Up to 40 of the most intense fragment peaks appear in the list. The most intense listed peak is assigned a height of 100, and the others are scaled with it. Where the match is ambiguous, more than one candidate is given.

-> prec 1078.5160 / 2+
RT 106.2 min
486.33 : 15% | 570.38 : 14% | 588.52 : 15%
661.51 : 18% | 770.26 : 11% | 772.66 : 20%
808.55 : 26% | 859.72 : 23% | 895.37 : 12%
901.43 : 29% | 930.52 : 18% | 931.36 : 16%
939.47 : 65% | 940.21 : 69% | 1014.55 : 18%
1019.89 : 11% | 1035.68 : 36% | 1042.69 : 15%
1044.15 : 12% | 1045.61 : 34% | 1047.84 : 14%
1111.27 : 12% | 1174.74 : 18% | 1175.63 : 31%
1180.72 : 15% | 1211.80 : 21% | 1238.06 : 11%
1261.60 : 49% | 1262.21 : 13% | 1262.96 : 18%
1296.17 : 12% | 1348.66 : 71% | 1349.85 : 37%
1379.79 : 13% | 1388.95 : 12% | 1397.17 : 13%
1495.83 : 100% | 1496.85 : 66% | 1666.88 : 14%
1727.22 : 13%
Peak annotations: y7 at 772.66, y8 at 859.72, y9 at 1045.61, y10 at 1174.74, y11 at 1261.60, y12 at 1348.66, y13 at 1495.83, y17^2 at 939.47, b6 at 661.51, b7 at 808.55, b8 at 895.37, y12+i at 1349.85, y13+i at 1496.85
Assignment: YDPDGIFSSEWSDQVLGIK
Reliability: 0.99
PTMs: none
Calculated mass: 2155.0110 Da
Matched intensity: 52%
Backbone bonds with an ion: 8 of 18
Observed mass: 2155.017 Da
Order not shown by the fragments: Y1-D2, P3-I6, D13-K19

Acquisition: The study covers Triticum aestivum and [Pennisetum] glaucum subsp. monodii. Comparative physiological and proteomic study of drought stress responses in drought-tolerant and susceptible genotypes of pearl millet (843-22B, ICTP8203) and wheat (White Fife, TRI 5630). Roots, leaves and seeds were collected from well-watered control and drought-stressed plants with four biological replicates per condition to define stay-green and senescence proteome signatures. The sample: extract: total protein, SDS-PAGE pre-fractionated, in-gel tryptic digest. Proteolysis was carried out with trypsin. Mass spectrometer LTQ Orbitrap Elite, fragmentation CID. Low-resolution MS/MS; allow 0.5 m/z on fragment masses.